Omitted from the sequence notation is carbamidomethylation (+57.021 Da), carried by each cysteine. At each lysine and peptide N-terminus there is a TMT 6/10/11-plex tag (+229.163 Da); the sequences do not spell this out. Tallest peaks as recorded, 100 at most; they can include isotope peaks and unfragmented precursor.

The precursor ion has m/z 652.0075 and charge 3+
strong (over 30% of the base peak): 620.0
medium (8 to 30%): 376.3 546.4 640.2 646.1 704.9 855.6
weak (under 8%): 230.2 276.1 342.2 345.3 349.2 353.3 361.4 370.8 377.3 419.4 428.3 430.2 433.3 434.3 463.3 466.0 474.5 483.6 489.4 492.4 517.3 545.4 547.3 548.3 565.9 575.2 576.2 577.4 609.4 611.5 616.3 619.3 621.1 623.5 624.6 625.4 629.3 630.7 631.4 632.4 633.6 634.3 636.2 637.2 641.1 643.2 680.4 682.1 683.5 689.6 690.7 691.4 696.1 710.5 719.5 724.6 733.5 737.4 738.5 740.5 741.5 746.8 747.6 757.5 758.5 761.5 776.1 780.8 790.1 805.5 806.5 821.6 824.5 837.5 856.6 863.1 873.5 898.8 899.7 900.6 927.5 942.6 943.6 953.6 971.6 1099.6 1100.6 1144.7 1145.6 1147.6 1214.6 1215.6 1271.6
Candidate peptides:
- DTAYGSFQN[Deamidated]GHGIK: secure
PTMs: deamidation on N9 | Formula: C81[13C]8H134N20[15N]2O27 | Calculated monoisotopic mass: 1952.9998 Da | Precursor error: +0.5 ppm | From protein: Dedicator of cytokinesis protein 11 (DOCK11, Q5JSL3) | Protein positions: 1220-1233 | Organism: Homo sapiens | Neutral mass: 1953.001 Da | Order not shown by the fragments: D1-A3
Peak annotations:
| m/z | ion |
|---|---|
| 342.2 | y4++ |
| 370.8 | y5++ |
| 376.3 | y1+ |
| 377.3 | y1+ isotope |
| 517.3 | b3+ |
| 546.4 | y3+ |
| 547.3 | y3+ isotope |
| 565.9 | y8++ |
| 646.1 | precursor-H2O+++ |
| 680.4 | b4+ |
| 683.5 | y4+ |
| 704.9 | b11++ |
| 733.5 | b12++ |
| 737.4 | b5+ |
| 740.5 | y5+ |
| 741.5 | y5+ isotope |
| 790.1 | b13++ |
| 806.5 | b6-H2O+ |
| 824.5 | b6+ |
| 855.6 | y6+ |
| 856.6 | y6+ isotope |
| 971.6 | b7+ |
| 1099.6 | b8+ |
| 1100.6 | b8+ isotope |
| 1214.6 | b9+ |
| 1215.6 | b9+ isotope |
| 1271.6 | b10+ |

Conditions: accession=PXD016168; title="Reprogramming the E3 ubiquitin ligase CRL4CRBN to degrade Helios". The sample comes from Homo sapiens. Experimental condition: run type: fraction series; strain: Jurkat; material: cells; health: T-cell acute lymphoblastic leukemia cell line; time: 4 hours; tmt channels: vehicle (DMSO) x3, ALV1 1 µM, ALV2 1 µM; fraction: 22. Digestion: trypsin. Fragmentation by CID; spectra measured on Orbitrap Fusion Lumos. Fragments were measured at unit resolution, so match them within 0.5 m/z.